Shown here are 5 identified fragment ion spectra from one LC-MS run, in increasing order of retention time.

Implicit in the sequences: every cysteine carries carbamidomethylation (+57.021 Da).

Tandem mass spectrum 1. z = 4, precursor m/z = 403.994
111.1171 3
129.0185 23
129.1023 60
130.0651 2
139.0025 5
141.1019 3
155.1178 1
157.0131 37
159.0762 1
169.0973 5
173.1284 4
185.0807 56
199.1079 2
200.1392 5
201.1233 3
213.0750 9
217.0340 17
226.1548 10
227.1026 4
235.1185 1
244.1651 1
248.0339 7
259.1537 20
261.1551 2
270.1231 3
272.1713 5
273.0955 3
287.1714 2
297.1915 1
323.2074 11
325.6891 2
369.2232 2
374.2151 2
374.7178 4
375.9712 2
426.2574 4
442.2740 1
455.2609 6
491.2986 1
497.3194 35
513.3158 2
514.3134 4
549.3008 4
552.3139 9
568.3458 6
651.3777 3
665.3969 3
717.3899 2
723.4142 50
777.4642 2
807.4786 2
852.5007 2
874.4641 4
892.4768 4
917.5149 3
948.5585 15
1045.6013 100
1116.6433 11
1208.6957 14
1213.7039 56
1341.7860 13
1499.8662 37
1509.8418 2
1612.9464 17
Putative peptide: LSAKPAPPKPEPRPK
P(correct): 0.90
PTMs: none | Bond coverage: 10 of 14 | Residues whose order the peaks leave open: K4-A6, P10-E11, P14-K15
Annotated peaks:
| m/z | ion |
|---|---|
| 129.1023 | y1-H2O |
| 141.1019 | int(PA-CO) |
| 159.0762 | int(SA) |
| 169.0973 | int(PA) |
| 173.1284 | a2 |
| 199.1079 | int(PE-CO) |
| 200.1392 | int(AK) |
| 201.1233 | b2 |
| 226.1548 | y2-H2O |
| 227.1026 | int(PE) |
| 244.1651 | y2 |
| 287.1714 | int(SAK) |
| 297.1915 | int(AKP) |
| 323.2074 | int(PPK) |
| 426.2574 | y7 2+ |
| 491.2986 | int(PAPPK) |
| 497.3194 | y4 |
| 549.3008 | int(PPKPE) |
| 568.3458 | b6 |
| 665.3969 | b7 |
| 723.4142 | y6 |
| 948.5585 | y8 |
| 1045.6013 | y9 |
| 1116.6433 | b11 |
| 1213.7039 | b12 |
| 1341.7860 | y12 |
| 1499.8662 | y14 |
| 1612.9464 | parent |

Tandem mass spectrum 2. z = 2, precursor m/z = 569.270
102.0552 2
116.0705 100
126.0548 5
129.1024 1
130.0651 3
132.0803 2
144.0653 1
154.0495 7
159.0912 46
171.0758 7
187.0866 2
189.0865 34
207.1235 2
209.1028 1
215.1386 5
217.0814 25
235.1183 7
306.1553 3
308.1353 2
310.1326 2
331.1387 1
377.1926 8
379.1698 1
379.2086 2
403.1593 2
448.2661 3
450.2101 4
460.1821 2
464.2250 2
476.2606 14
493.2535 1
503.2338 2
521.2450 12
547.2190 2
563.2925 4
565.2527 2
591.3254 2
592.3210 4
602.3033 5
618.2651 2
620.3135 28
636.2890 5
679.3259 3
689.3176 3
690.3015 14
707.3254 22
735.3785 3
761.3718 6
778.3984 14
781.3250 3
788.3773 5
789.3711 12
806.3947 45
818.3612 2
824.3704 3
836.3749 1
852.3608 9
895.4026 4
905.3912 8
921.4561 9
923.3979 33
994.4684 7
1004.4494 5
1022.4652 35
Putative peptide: SEWGSPHAAVP
P(correct): 0.98
PTMs: none | Bond coverage: 8 of 10 | Residues whose order the peaks leave open: S1-E2, P6-H7
Annotated peaks:
| m/z | ion |
|---|---|
| 102.0552 | Imm-E |
| 116.0705 | y1 |
| 159.0912 | Imm-W |
| 189.0865 | a2 |
| 207.1235 | int(PH-CO) |
| 209.1028 | int(HA) |
| 215.1386 | y2 |
| 217.0814 | b2 |
| 235.1183 | int(PH) |
| 306.1553 | int(PHA) |
| 331.1387 | int(WGS) |
| 377.1926 | int(PHAA) |
| 379.1698 | int(GSPH) |
| 379.2086 | int(HAAV) |
| 403.1593 | b3 |
| 460.1821 | b4 |
| 476.2606 | int(PHAAV) |
| 547.2190 | b5 |
| 591.3254 | y6 |
| 735.3785 | y8 |
| 781.3250 | b7 |
| 824.3704 | a8 |
| 852.3608 | b8 |
| 895.4026 | a9 |
| 905.3912 | b9-H2O |
| 921.4561 | y9 |
| 923.3979 | b9 |
| 994.4684 | a10 |
| 1004.4494 | b10-H2O |
| 1022.4652 | b10 |

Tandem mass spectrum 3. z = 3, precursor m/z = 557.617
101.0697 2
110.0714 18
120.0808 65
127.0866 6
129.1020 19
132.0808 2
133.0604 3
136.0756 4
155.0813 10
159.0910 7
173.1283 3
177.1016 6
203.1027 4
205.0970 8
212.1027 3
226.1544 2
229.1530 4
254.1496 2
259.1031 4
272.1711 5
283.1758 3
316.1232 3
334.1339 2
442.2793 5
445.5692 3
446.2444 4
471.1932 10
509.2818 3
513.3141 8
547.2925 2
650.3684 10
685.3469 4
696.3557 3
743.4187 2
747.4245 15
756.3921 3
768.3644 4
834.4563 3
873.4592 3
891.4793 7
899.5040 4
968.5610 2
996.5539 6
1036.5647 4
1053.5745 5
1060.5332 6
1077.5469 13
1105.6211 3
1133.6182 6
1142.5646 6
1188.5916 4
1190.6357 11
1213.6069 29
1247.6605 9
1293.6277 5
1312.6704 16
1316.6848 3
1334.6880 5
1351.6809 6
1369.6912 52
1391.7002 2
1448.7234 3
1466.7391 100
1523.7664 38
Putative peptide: FGPGVAFRAPSIHGGSGG
P(correct): 0.98
PTMs: none | Bond coverage: 10 of 17 | Residues whose order the peaks leave open: F7-A9, P10-I12, G14-S16
Annotated peaks:
| m/z | ion |
|---|---|
| 110.0714 | Imm-H |
| 120.0808 | Imm-F |
| 127.0866 | int(GP-CO) |
| 133.0604 | y2 |
| 155.0813 | int(GP) |
| 177.1016 | a2 |
| 205.0970 | b2 |
| 212.1027 | int(GPG) |
| 254.1496 | int(PGV) |
| 259.1031 | y4-H2O |
| 316.1232 | y5-H2O |
| 334.1339 | y5 |
| 471.1932 | y6 |
| 685.3469 | y15 2+ |
| 768.3644 | y9 |
| 1142.5646 | y12 |
| 1213.6069 | y13 |
| 1312.6704 | y14 |
| 1351.6809 | y15-H2O |
| 1369.6912 | y15 |
| 1448.7234 | y16-H2O |
| 1466.7391 | y16 |
| 1523.7664 | y17 |

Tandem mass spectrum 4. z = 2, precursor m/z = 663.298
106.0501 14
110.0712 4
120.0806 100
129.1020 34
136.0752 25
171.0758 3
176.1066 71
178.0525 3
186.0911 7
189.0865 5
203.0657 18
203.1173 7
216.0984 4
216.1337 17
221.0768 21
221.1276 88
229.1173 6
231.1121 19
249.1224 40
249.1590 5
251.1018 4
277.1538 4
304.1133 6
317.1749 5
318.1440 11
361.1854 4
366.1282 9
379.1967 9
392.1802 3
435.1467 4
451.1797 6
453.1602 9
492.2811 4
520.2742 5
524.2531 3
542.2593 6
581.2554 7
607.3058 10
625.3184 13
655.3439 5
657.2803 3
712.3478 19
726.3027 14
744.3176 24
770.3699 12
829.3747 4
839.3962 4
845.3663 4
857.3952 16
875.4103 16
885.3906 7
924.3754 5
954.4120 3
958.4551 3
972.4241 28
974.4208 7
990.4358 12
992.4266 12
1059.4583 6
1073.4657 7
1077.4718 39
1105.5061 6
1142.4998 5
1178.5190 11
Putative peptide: FTSDYSKYLDS
P(correct): 0.99
PTMs: none | Bond coverage: 10 of 10 | Residues whose order the peaks leave open: none
Annotated peaks:
| m/z | ion |
|---|---|
| 106.0501 | y1 |
| 120.0806 | Imm-F |
| 136.0752 | Imm-Y |
| 171.0758 | int(TS-H2O) |
| 189.0865 | int(TS) |
| 203.0657 | y2-H2O |
| 216.1337 | int(SK) |
| 221.0768 | y2 |
| 221.1276 | a2 |
| 229.1173 | int(LD) |
| 231.1121 | b2-H2O |
| 249.1224 | b2 |
| 249.1590 | int(YL-CO) |
| 251.1018 | int(YS) |
| 277.1538 | int(YL) |
| 304.1133 | int(TSD) |
| 318.1440 | b3-H2O |
| 361.1854 | int(YSK-H2O) |
| 366.1282 | int(SDY) |
| 379.1967 | int(YSK) |
| 392.1802 | int(YLD) |
| 451.1797 | b4 |
| 453.1602 | int(SDYS) |
| 492.2811 | int(SKYL) |
| 520.2742 | int(KYLD) |
| 542.2593 | int(YSKY) |
| 581.2554 | y10-NH3 2+ |
| 607.3058 | y5-H2O |
| 625.3184 | y5 |
| 712.3478 | y6 |
| 829.3747 | b7 |
| 857.3952 | y7-H2O |
| 875.4103 | y7 |
| 972.4241 | y8-H2O |
| 974.4208 | b8-H2O |
| 990.4358 | y8 |
| 992.4266 | b8 |
| 1059.4583 | y9-H2O |
| 1077.4718 | y9 |
| 1105.5061 | b9 |
| 1178.5190 | y10 |

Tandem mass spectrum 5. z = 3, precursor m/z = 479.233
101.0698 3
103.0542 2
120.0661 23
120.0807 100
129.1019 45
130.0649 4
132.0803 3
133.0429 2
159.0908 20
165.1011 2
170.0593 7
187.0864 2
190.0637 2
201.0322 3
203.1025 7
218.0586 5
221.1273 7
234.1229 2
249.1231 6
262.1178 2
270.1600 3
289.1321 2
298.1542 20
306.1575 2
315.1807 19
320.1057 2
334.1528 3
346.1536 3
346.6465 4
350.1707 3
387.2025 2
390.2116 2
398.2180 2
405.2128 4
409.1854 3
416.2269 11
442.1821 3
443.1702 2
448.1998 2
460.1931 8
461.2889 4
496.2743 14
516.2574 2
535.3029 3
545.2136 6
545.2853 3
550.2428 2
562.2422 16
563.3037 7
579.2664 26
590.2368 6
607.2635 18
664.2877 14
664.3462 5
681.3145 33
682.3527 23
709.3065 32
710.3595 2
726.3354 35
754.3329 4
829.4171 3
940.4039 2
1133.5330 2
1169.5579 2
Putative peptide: GCKNFFWKTFT
P(correct): 0.99
PTMs: only the fixed ones | Bond coverage: 8 of 10 | Residues whose order the peaks leave open: G1-C2, K8-T9
Annotated peaks:
| m/z | ion |
|---|---|
| 120.0661 | y1 |
| 120.0807 | Imm-F |
| 133.0429 | Imm-C(cam) |
| 159.0908 | Imm-W |
| 190.0637 | a2 |
| 218.0586 | b2 |
| 234.1229 | int(NF-CO) |
| 249.1231 | y2-H2O |
| 262.1178 | int(NF) |
| 289.1321 | int(CK) |
| 306.1575 | int(FW-CO) |
| 315.1807 | int(WK) |
| 334.1528 | int(FW) |
| 346.1536 | b3 |
| 350.1707 | y3-H2O |
| 390.2116 | int(KNF) |
| 398.2180 | int(WKT-H2O) |
| 409.1854 | int(NFF) |
| 416.2269 | int(WKT) |
| 442.1821 | b4-H2O |
| 443.1702 | b4-NH3 |
| 460.1931 | b4 |
| 496.2743 | y4 |
| 550.2428 | int(CKNF) |
| 579.2664 | a5 |
| 590.2368 | b5-NH3 |
| 607.2635 | b5 |
| 664.3462 | y5-H2O |
| 681.3145 | y10-NH3 2+ |
| 682.3527 | y5 |
| 726.3354 | a6 |
| 754.3329 | b6 |
| 829.4171 | y6 |
| 940.4039 | b7 |
| 1169.5579 | b9 |

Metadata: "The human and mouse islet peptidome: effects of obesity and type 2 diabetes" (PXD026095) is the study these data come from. The study's record names Homo sapiens and Mus musculus. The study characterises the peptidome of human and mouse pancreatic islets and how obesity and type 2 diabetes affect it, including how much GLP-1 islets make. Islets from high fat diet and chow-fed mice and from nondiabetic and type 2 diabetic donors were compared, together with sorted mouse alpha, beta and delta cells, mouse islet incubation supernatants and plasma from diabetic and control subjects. Protease treatment was omitted before the peptides were measured. MS used: Q Exactive.